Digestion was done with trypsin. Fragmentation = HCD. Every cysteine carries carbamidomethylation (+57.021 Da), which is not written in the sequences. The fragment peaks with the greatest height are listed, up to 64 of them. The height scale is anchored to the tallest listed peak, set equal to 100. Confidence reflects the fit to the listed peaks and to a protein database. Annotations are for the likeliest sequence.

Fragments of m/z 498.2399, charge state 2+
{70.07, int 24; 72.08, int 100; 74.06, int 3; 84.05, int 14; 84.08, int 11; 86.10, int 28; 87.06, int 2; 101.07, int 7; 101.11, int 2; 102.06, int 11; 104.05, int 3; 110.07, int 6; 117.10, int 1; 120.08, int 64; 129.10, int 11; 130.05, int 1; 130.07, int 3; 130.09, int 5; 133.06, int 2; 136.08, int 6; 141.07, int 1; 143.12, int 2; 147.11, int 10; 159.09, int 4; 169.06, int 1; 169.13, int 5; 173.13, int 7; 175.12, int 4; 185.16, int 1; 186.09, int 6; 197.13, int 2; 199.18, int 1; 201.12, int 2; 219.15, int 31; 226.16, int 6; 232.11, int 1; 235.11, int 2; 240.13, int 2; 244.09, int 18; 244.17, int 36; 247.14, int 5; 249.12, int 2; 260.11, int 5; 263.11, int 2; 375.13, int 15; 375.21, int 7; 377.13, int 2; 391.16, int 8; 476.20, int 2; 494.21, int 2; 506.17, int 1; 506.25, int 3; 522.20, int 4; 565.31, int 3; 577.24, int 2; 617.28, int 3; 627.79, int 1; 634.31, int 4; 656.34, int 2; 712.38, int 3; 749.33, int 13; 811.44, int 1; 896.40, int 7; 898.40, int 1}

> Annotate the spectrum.
* 147.11 = y1 +K
* 244.17 = y2 +P
* 375.21 = y3 +M
* 506.25 = y4 +M
* 634.31 = y5 +Q
* 749.33 = y6 +D
* 896.40 = y7 +F
* 247.14 = b2 +VF
* 129.10 = y1-H2O
* 130.09 = y1-NH3
* 226.16 = y2-H2O
* 617.28 = y5-NH3
* 219.15 = a2
* 232.11 = int QM-CO
* 244.09 = int DQ
* 260.11 = int QM
* 375.13 = int DQM
* 391.16 = int FDQ
* 506.17 = int DQMM
* 522.20 = int FDQM
* 70.07 = imm(P)
* 72.08 = imm(V)
* 84.05 = imm(Q-NH3)
* 84.08 = imm(K-NH3)
* 101.07 = imm(Q)
* 101.11 = imm(K)
* 104.05 = imm(M)
* 120.08 = imm(F)

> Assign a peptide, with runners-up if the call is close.
* VFDQMMPK (confidence 99%)